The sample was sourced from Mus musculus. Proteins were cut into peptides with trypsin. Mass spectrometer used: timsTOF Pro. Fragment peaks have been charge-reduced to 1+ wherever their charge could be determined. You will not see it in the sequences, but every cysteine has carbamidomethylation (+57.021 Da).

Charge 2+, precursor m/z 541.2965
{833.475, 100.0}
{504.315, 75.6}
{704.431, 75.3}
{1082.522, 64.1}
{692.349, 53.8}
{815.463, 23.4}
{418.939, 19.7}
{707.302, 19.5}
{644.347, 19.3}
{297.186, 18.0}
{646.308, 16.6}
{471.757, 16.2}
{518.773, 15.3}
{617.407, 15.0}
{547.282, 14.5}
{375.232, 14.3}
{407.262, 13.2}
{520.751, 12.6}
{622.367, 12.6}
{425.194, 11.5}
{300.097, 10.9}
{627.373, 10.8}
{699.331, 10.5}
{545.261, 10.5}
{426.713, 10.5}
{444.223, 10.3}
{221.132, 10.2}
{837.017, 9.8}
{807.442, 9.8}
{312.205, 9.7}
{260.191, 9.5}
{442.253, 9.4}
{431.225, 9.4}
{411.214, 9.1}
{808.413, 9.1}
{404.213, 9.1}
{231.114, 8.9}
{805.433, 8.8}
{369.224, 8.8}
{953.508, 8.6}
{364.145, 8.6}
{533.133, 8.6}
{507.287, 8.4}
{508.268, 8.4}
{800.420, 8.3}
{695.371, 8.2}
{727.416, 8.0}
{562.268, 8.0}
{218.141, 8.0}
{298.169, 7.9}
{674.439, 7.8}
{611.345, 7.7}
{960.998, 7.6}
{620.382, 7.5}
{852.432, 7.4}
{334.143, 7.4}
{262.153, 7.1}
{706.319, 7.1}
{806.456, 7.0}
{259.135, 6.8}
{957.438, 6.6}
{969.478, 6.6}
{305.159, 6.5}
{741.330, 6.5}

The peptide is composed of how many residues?
Number of residues: 9.

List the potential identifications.
TFESLPFLK
Confidence: confident, 99%

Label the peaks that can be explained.
833.475	y7
504.315	y4
704.431	y6
815.463	y7-H2O
617.407	y5
407.262	y3
231.114	b2-H2O

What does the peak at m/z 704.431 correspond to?
It is y6 at m/z 704.431: the last 6 residues (SLPFLK), charge 1+.